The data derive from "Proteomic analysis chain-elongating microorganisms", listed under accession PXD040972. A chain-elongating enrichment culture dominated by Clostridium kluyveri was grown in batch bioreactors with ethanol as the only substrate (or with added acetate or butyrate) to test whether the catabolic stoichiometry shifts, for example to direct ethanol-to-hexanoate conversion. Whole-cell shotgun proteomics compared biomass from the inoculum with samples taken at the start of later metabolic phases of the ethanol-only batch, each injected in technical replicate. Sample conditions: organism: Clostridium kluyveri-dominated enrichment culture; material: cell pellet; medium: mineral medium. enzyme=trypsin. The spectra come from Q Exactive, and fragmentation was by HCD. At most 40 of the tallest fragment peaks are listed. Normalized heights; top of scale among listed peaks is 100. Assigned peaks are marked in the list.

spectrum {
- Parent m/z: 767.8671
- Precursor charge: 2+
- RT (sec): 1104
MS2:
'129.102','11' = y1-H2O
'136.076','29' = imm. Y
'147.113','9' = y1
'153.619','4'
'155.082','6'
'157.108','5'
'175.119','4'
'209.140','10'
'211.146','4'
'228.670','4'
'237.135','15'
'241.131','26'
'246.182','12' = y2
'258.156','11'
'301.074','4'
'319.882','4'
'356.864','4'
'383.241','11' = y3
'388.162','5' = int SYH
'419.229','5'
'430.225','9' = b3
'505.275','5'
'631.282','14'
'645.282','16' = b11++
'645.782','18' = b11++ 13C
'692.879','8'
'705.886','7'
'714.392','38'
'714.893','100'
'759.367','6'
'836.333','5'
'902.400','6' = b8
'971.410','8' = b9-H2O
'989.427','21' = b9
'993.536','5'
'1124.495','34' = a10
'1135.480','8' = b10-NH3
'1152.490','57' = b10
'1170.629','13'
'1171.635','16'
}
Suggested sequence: RIC[Carbamidomethyl]PSC[Carbamidomethyl]GASYHVK
Conf.: 0.99
Modifications: carbamidomethylation on C3 and carbamidomethylation on C6 | Chemical formula: C64H103N21O19S2 | Error: +1.0 ppm | Intensity explained: 44% | Backbone bonds with an ion: 6 of 12 | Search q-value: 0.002 | Observed mass: 1533.720 Da | Stretches of unproven order: R1-C3, P4-A8